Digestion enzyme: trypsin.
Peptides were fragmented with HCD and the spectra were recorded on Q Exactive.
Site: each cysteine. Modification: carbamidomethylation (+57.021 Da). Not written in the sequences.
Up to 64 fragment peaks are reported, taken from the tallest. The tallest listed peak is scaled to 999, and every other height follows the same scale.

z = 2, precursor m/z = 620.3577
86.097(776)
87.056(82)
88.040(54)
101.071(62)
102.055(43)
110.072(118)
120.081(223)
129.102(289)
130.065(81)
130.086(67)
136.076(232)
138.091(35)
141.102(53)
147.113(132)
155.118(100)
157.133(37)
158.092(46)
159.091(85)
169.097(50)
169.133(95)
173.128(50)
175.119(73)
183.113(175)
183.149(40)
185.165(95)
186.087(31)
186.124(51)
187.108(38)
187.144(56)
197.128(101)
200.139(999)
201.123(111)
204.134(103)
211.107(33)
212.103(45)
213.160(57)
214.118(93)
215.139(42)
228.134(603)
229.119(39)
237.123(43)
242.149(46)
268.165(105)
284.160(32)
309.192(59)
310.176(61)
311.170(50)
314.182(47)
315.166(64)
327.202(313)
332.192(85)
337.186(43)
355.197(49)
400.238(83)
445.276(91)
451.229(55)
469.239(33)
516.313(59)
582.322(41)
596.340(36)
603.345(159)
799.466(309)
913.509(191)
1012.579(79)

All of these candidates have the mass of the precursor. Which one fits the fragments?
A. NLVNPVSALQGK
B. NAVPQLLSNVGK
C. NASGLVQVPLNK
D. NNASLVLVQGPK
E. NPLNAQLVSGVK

A, peptide NLVNPVSALQGK. The matched b and y ions number 12 for A, 3 for B, 2 for C, 1 for D and 2 for E.

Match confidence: almost certain
Assigned peaks:
86.10	imm L/I
87.06	a1
101.07	imm Q
129.10	y1-H2O
130.09	y1-NH3
147.11	y1
158.09	internal QG-CO
169.13	internal PV-CO
185.17	internal LV-CO
186.09	internal QG
186.12	y2-H2O
187.11	y2-NH3
197.13	internal PV
200.14	a2
204.13	y2
211.11	b2-NH3
212.10	internal NP
213.16	internal LV
214.12	internal VN
228.13	b2
242.15	internal LQ
284.16	internal PVS
309.19	b3-H2O
310.18	b3-NH3
311.17	internal VNP
314.18	y3-H2O
315.17	y3-NH3
327.20	b3
332.19	y3
355.20	internal PVSA
400.24	y8++
445.28	y4
516.31	y5
596.34	internal PVSALQ
603.35	y6
799.47	y8
913.51	y9
1012.58	y10